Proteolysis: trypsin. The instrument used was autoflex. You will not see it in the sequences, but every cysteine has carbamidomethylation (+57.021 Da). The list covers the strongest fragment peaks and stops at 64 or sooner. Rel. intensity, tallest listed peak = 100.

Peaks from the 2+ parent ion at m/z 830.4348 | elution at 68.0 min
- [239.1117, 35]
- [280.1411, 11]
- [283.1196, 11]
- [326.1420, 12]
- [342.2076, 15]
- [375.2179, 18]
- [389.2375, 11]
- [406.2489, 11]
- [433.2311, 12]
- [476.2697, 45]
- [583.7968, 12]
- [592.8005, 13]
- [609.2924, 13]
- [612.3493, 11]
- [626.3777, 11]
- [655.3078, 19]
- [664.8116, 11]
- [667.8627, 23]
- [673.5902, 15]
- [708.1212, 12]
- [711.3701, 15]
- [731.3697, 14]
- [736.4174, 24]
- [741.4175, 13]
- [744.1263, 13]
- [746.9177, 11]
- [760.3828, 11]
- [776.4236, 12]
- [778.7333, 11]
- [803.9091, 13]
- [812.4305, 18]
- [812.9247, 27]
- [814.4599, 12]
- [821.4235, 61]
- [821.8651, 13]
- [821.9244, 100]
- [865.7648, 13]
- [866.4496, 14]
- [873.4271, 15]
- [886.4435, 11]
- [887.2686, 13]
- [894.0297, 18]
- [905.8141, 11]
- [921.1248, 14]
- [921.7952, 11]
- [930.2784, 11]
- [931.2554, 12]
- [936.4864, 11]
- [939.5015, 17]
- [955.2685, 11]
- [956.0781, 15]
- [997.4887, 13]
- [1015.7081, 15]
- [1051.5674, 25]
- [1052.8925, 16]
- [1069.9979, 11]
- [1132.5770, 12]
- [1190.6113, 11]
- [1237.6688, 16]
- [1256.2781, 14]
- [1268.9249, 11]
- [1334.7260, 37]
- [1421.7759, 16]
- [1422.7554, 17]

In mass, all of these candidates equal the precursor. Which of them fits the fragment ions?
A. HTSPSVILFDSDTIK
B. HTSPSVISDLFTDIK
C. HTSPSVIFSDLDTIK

Choice B (HTSPSVISDLFTDIK). b and y ion matches: 11 for A, 13 for B and 11 for C.

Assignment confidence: 99%
Fragment matches:
mz,ion
239.1117,b2
326.1420,b3
375.2179,y3
476.2697,y4
583.7968,b11-H2O^2
592.8005,b11^2
609.2924,b6
667.8627,y12^2
711.3701,y13^2
736.4174,y6
821.4235,prec-H2O^2
821.9244,prec-NH3^2
1051.5674,y9
1237.6688,y11
1334.7260,y12
1421.7759,y13